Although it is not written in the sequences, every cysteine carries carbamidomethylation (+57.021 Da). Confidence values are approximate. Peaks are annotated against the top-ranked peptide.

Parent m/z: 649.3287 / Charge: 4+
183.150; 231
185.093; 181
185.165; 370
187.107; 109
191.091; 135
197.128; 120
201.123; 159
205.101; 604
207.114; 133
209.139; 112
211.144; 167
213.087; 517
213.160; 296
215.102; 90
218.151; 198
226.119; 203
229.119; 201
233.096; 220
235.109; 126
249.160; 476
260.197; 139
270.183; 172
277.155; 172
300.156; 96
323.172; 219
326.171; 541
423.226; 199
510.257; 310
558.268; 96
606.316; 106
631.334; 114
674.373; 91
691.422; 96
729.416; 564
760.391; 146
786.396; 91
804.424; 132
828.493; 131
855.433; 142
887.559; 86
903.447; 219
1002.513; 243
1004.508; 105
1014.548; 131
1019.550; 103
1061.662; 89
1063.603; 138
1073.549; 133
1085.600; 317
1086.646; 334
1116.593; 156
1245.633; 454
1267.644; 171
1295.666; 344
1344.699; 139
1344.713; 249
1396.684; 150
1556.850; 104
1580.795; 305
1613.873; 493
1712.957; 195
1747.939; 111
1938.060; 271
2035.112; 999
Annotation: 260.20 [y2+], 674.37 [y6+], 903.45 [y8+], 1002.51 [y9+], 1073.55 [y10+], 1267.64 [y12+], 1396.68 [y13+], 1580.80 [y15+], 855.43 [y16++], 277.16 [b2+], 786.40 [b7+], 249.16 [a2+]
Match: YLPSPLDVEAIEGHAVNDADEVIK, 90%
Mods: none
Chemical formula: C115H180N28O40
Theoretical neutral mass: 2593.2912 Da
Error: -2.1 ppm
Explained intensity: 16%
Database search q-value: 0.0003
Source protein: Elongation factor G (fusA1, A0ABY3Z3I9)
Position in protein: 290-313
Protein's organism: Streptomyces rimosus
Observed mass: 2593.286 Da

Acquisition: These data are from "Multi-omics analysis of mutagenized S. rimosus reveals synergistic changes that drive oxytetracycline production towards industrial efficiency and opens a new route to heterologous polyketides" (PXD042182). In terms of species, the sample is from Streptomyces rimosus subsp. rimosus. Conditions of this sample: material: cells. Proteins were digested with trypsin. The mass spectrometer was Q Exactive HF. Charge deconvolution was applied to those fragments whose charge was readable.